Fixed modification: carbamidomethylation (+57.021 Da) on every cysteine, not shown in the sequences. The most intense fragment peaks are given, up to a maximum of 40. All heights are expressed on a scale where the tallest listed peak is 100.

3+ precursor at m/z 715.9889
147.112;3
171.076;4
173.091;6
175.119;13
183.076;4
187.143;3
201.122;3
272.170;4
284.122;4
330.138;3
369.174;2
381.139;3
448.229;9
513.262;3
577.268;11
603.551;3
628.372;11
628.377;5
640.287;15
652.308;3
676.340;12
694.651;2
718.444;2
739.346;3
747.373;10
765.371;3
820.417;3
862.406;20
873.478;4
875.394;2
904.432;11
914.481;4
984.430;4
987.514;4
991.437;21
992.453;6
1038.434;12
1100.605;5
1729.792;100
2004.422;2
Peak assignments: 175.119 -> y1 | 448.229 -> y3 | 577.268 -> y4 | 676.340 -> y5 | 747.373 -> y6 | 862.406 -> y7 | 991.437 -> y8 | 1729.792 -> y14 | 183.076 -> b2-H2O | 284.122 -> b3-H2O | 652.308 -> b6-H2O | 1038.434 -> b9-H2O | 173.091 -> a2 | 640.287 -> PRPCE internal
Candidate peptides:
1. EATDPRPCEVEN[Deamidated]AVESWR (good)
Modified residues: deamidation on N12 | Formula: C89H136N26O34S | Calculated monoisotopic mass: 2144.9433 Da | Mass error: +0.7 ppm | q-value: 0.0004 | Protein match: F-actin-capping protein subunit alpha-2 (CAPZA2, P47755) | Precursor neutral mass: 2144.945 Da | Stretches of unproven order: E1-D4, P5-V10, S16-W17

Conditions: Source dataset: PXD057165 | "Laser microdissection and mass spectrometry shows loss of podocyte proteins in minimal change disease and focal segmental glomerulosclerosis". Sample source (organism): Homo sapiens. The sample: material: kidney glomeruli (laser-microdissected, FFPE biopsy); clinical group: control (time zero kidney transplant). The protease used was trypsin. Mass spectrometer: Q Exactive.